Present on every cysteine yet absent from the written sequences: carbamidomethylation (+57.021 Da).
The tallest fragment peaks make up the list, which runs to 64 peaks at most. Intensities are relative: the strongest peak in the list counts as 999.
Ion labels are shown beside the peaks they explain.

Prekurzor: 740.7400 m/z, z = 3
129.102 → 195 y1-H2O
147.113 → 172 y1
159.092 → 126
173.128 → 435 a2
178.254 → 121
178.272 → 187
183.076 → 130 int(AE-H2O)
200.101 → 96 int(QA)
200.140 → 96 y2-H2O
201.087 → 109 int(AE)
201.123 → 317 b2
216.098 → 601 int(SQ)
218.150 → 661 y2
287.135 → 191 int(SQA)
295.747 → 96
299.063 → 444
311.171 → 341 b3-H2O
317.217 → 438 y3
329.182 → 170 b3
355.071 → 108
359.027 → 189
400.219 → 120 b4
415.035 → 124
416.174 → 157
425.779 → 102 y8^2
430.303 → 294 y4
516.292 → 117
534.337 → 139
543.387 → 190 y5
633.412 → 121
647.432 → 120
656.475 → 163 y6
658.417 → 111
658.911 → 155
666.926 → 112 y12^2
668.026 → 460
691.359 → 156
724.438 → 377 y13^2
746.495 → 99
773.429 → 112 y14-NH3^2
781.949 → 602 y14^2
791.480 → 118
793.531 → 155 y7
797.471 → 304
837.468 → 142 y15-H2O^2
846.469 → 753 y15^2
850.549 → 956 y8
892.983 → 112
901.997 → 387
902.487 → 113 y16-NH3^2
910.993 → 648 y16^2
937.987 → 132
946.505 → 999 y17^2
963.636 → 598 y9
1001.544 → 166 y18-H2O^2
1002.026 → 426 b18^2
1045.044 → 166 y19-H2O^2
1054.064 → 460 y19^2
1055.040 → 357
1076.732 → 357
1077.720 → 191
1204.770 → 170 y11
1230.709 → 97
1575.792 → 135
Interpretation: ISQAEEDDQQLLGHLLLVAK
ID confidence: fairly high
Modifications: none; Chemical formula: C97H162N26O33; Matched intensity: 69%; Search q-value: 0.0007; From protein: Adenosine 5'-monophosphoramidase HINT2 (Hint2, Q9D0S9); Location: 100-119; Neutral mass: 2219.198 Da; Residues whose order the peaks leave open: Q10-L11

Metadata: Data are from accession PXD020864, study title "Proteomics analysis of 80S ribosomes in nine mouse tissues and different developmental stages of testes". The analysed material came from Mus musculus. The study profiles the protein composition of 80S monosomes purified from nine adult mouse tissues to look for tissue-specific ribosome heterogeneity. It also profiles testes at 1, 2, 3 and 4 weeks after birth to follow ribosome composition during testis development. Experimental condition: material: kidney; time: adult; extract: 80S ribosome (monosome) proteins. Digestion enzyme: trypsin. For these measurements the instrument was Orbitrap Fusion Lumos and fragmentation was done by HCD.